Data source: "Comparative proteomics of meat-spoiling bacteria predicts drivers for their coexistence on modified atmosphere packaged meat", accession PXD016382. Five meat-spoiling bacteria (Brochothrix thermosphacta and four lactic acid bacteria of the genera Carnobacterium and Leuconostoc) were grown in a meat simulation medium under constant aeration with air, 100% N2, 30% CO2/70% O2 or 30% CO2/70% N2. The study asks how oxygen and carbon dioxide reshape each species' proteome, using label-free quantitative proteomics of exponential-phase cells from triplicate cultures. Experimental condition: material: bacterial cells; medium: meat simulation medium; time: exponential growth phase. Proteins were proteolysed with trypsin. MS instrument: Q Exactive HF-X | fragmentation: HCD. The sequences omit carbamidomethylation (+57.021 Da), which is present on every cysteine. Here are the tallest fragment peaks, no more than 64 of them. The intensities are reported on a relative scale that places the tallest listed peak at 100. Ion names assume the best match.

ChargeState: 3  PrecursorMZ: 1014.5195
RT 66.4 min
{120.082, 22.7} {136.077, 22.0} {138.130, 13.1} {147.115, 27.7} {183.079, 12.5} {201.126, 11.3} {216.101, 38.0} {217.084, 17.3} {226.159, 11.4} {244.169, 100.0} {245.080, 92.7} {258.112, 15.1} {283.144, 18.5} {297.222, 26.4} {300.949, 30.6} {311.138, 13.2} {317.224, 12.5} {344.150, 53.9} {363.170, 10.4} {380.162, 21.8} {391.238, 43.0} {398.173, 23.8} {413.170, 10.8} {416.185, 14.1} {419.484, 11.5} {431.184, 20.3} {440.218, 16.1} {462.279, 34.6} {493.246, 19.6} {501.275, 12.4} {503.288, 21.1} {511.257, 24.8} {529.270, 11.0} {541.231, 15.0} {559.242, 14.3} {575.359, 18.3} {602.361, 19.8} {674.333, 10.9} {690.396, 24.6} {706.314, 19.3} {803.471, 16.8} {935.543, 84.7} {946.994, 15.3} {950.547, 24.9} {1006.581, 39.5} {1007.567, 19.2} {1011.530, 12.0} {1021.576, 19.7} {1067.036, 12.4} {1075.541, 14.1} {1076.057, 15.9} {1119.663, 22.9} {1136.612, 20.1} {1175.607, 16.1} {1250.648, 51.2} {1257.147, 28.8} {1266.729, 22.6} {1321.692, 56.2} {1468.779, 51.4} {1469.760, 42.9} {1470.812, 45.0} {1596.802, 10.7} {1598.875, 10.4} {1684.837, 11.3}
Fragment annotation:
* 147.115 = y1 +K
* 317.224 = y3 +AV
* 503.288 = y5 +GE
* 602.361 = y6 +V
* 935.543 = y9 +PHV
* 1006.581 = y10 +A
* 1119.663 = y11 +L
* 1266.729 = y12 +F
* 1470.812 = y14 +GF
* 1598.875 = y15 +Q
* 946.994 = y17^2 +MY
* 1011.530 = y18^2 +E
* 1075.541 = y19^2 +Q
* 1175.607 = y21^2 +SL
* 1257.147 = y22^2 +Y
* 258.112 = b3 +EAG
* 416.185 = b5 +AS
* 529.270 = b6 +L
* 1067.036 = y19-17^2
* 183.079 = b2-18
* 311.138 = b4-18
* 398.173 = b5-18
* 511.257 = b6-18
* 674.333 = b7-18
* 501.275 = a6
* 216.101 = internal GAS
* 120.082 = immonium F
* 136.077 = immonium Y
Ranking:
1. EAGASLYSLQEMYQGFFLAPHVVGEAVK, 99%
Modified residues: none
Elemental formula: C140H209N33O41S
Theoretical neutral mass: 3040.5004 Da
Matched intensity: 39%
Bond coverage: 17 of 27
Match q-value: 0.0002
Order not shown by the fragments: E1-G3, A4-S5, S8-L9, M12-Y13, G15-F16, P20-V22, G24-E25, A26-V27
Apparently also in the isolation window: DEVSQFANDAFLDIAFPK, 2+, precursor 1014.01. Ions: y2 244.169, b2 245.080, b3 344.150, y3 391.238, b4 431.184, y4 462.279, b5 559.242, y5 575.359, y6 690.396, b6 706.314, y8 950.547, y10 1136.612, y12 1321.692